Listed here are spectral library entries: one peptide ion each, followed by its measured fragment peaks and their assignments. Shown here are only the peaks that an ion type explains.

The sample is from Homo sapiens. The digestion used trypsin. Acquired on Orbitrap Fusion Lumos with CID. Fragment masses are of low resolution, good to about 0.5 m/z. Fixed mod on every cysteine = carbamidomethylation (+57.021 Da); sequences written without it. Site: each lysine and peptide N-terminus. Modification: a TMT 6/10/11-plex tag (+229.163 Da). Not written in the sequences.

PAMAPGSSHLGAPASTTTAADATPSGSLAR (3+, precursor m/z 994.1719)
398.31: 0.04 = b2
529.35: 0.12 = b3
533.57: 0.24 = b9++
590.02: 0.24 = b10++
600.44: 0.28 = b4
601.47: 0.07 = b4 13C
618.63: 0.69 = b11++
654.08: 1.00 = b12++
687.48: 0.38 = y7
688.52: 0.13 = y7 13C
738.16: 0.18 = b14++
754.50: 0.04 = b6
772.68: 0.10 = b15-H2O++
781.69: 0.13 = b15++
788.51: 0.15 = y8
838.21: 0.17 = y18++
841.47: 0.08 = b7
859.53: 0.31 = y9
860.61: 0.19 = y9 13C
864.70: 0.08 = y19-H2O++
882.74: 0.10 = b17++
910.56: 0.13 = b8-H2O
911.60: 0.06 = b8-H2O 13C
928.51: 0.30 = b8
929.53: 0.11 = b8 13C
933.37: 0.11 = b18++
968.47: 0.07 = b19++
974.57: 0.20 = y10
975.65: 0.09 = y10 13C
1004.23: 0.07 = b20++
1045.60: 0.24 = y11
1046.58: 0.14 = y11 13C
1061.85: 0.39 = b21++
1065.62: 0.12 = b9
1066.62: 0.08 = b9 13C
1097.44: 0.21 = b22++
1116.59: 0.18 = y12
1117.57: 0.11 = y12 13C
1147.96: 0.33 = b23++
1178.68: 0.08 = b10
1179.62: 0.04 = b10 13C
1191.51: 0.09 = y26++
1217.69: 0.18 = y13
1218.59: 0.11 = y13 13C
1235.76: 0.04 = b11
1236.71: 0.04 = b11 13C
1306.80: 0.26 = b12
1307.75: 0.24 = b12 13C
1318.73: 0.15 = y14
1319.75: 0.11 = y14 13C
1404.16: 0.09 = b29++
1419.80: 0.11 = y15
1420.78: 0.10 = y15 13C
1506.84: 0.13 = y16
1507.84: 0.12 = y16 13C
1657.85: 0.06 = y18-NH3
1674.87: 0.51 = y18
1675.86: 0.59 = y18 13C
1802.95: 0.12 = y20
1803.90: 0.17 = y20 13C
Confidence in the match: confident, 99%